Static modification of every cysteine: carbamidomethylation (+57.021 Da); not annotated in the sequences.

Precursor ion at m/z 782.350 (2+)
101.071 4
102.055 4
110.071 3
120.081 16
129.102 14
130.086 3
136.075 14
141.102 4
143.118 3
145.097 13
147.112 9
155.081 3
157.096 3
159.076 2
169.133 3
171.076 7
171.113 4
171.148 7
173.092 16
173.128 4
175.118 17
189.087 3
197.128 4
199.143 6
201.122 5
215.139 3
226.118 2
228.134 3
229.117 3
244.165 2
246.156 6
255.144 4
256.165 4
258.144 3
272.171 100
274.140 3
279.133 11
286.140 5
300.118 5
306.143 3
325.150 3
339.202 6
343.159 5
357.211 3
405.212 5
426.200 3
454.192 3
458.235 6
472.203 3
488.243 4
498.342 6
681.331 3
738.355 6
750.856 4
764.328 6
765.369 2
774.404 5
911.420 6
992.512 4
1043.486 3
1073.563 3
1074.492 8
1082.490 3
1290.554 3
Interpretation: TATSEYQ(deam)TFFN(deam)PR 98%
PTMs: deamidation on Q7 and deamidation on N11
Formula: C70H98N16O25
Theoretical neutral mass: 1562.6889 Da
Share of listed intensity explained: 53%
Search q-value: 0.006
Protein match: Prothrombin (F2, P00734)
Precursor neutral mass: 1562.685 Da
Assigned peaks:
| m/z | ion |
|---|---|
| 272.171 | y2 |
| 175.118 | y1 |
| 173.092 | b2 |
| 120.081 | immonium F |
| 136.075 | immonium Y |
| 145.097 | a2 |
| 1074.492 | y8 |
| 171.076 | internal TS-18 |
| 911.420 | y7 |
| 343.159 | b4-18 |
| 102.055 | immonium E |
| 255.144 | y2-17 |
| 189.087 | internal TS |
| 155.081 | b2-18 |
| 472.203 | b5-18 |
| 274.140 | b3 |
| 1290.554 | y10 |
| 681.331 | y5 |
| 765.369 | y6-17 |

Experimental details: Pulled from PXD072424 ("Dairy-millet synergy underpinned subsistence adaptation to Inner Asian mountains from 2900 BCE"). The origin of the sample is Homo sapiens. Sample details: material: dental calculus; extract: EDTA demineralization, FASP tryptic digest. Proteolytic enzyme: trypsin. Analysis was carried out on Q Exactive HF.